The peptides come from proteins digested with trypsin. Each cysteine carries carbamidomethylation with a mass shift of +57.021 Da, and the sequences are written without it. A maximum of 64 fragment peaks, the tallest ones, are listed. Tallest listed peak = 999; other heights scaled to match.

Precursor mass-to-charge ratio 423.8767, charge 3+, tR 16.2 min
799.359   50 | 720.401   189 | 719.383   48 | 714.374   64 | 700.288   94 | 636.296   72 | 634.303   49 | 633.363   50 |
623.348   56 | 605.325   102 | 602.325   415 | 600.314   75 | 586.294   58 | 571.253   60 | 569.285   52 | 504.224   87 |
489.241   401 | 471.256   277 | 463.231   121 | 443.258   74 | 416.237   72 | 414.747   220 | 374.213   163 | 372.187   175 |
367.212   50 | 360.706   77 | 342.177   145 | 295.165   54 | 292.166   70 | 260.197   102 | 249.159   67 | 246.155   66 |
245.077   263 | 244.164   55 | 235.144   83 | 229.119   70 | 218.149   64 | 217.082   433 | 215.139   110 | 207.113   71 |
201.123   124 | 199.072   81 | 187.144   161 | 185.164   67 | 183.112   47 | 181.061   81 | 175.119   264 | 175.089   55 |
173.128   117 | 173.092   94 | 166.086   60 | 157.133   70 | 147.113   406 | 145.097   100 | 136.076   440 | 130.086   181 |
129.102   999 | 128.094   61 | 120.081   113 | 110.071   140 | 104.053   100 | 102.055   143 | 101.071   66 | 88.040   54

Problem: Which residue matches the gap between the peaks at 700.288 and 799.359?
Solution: The peaks are 99.071 apart, matching valine (V) with residue mass 99.068.

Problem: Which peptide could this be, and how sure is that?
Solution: KGDAVVEM(ox)NYK (prob. 99%)

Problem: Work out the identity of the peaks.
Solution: 88.04 -> imm D; 102.06 -> imm E; 104.05 -> imm M; 129.10 -> y1-H2O; 130.09 -> y1-NH3; 136.08 -> imm Y; 147.11 -> y1; 292.17 -> y2-H2O; 372.19 -> b4; 443.26 -> a5; 471.26 -> b5; 571.25 -> y4; 636.30 -> y5-CH4SO; 700.29 -> y5; 799.36 -> y6

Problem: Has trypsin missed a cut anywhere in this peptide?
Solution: The number of missed sites is 1: after K1.